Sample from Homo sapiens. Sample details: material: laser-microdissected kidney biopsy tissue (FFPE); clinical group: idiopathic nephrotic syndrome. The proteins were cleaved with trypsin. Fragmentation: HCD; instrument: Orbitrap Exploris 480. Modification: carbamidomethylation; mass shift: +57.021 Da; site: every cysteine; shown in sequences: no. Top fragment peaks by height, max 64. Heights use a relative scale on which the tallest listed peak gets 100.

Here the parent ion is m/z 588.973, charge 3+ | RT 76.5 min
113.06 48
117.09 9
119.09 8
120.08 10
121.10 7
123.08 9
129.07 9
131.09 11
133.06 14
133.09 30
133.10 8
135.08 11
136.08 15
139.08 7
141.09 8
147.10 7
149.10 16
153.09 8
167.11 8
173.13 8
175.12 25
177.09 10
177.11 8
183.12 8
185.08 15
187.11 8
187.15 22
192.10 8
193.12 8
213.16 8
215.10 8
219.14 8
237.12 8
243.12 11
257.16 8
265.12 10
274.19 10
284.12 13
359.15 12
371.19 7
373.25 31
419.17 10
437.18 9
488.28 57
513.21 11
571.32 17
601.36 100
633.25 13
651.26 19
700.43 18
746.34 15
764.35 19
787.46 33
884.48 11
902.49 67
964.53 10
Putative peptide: YTEGAELVDSVLDVVR [99%]
Calculated mass: 1763.8941 Da; Explained intensity: 56%; Cleavages seen: 11 of 15; Measured neutral mass: 1763.897 Da; Cleavage: one end was not made by the enzyme
Fragment matches: 136.08 -> immonium Y, 175.12 -> y(1), 187.11 -> int(SV), 213.16 -> int(LV), 215.10 -> int(VD), 237.12 -> a(2), 257.16 -> y(2)-NH3, 265.12 -> b(2), 274.19 -> y(2), 359.15 -> int(TEGA), 371.19 -> int(GAEL), 373.25 -> y(3), 488.28 -> y(4), 601.36 -> y(5), 633.25 -> b(6)-H2O, 651.26 -> b(6), 700.43 -> y(6), 746.34 -> b(7)-H2O, 764.35 -> b(7), 787.46 -> y(7), 884.48 -> y(8)-H2O, 902.49 -> y(8)